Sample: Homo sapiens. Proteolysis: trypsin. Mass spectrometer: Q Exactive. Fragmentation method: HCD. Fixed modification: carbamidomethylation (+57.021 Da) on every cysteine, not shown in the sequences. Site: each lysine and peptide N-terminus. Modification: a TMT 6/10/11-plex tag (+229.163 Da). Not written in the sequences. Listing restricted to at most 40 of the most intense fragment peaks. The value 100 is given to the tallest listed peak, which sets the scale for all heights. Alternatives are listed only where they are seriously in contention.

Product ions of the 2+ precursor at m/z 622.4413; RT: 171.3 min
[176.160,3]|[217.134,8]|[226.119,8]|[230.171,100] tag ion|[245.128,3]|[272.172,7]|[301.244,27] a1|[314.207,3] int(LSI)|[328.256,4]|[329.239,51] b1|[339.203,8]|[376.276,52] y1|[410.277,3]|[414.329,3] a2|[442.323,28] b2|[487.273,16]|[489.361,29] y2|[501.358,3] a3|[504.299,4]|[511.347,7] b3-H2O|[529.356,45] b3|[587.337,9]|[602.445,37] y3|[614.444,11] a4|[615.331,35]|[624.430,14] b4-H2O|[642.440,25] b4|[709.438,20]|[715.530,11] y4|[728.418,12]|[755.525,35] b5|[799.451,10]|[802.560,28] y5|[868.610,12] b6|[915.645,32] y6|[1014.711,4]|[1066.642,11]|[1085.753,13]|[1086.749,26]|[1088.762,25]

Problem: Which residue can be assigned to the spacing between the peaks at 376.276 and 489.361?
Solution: With a residue mass of 113.084, leucine or isoleucine (L/I) matches the gap of 113.085.

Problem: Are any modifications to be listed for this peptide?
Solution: No, there is none to report.

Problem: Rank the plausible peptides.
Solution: VLSILLK [very likely, 85%]; or VISILIK [long shot, 10%]

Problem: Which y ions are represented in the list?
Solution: y1, y2, y3, y4, y5 and y6.